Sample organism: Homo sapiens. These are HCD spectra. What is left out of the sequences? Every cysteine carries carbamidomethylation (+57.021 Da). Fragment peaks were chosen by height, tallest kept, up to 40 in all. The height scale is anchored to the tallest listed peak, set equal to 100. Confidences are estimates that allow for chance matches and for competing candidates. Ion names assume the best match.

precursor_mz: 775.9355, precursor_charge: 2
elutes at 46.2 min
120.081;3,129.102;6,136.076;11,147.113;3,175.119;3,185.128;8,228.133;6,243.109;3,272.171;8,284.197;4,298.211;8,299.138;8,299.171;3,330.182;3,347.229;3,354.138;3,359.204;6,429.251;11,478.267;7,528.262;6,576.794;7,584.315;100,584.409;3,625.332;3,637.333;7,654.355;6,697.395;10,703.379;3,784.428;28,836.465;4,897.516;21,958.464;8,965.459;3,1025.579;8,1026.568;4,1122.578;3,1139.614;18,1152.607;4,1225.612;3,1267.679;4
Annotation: 175.119 -> y1, 185.128 -> b2, 228.133 -> int. VQ, 243.109 -> int. QN, 272.171 -> y2, 284.197 -> b3, 299.171 -> int. AVQ, 359.204 -> y3, 584.315 -> y5, 625.332 -> y11-H2O^2, 637.333 -> b6-NH3, 654.355 -> b6, 697.395 -> y6, 784.428 -> y7, 836.465 -> b8-H2O, 897.516 -> y8, 1025.579 -> y9, 1122.578 -> y10-NH3, 1139.614 -> y10, 1267.679 -> y11
Candidate peptides:
* LAVQNQLSIPQSPR (99%)
Mods: none
Chemical formula: C67H115N21O21
Theoretical neutral mass: 1549.8576 Da
Bond coverage: 11 of 13
Source protein: Serine/threonine-protein kinase 16 (STK16, O75716)
Position in protein: 247-260
Taxon: Homo sapiens
Measured neutral mass: 1549.856 Da
Residues the ladder does not order: L1-A2, P10-Q11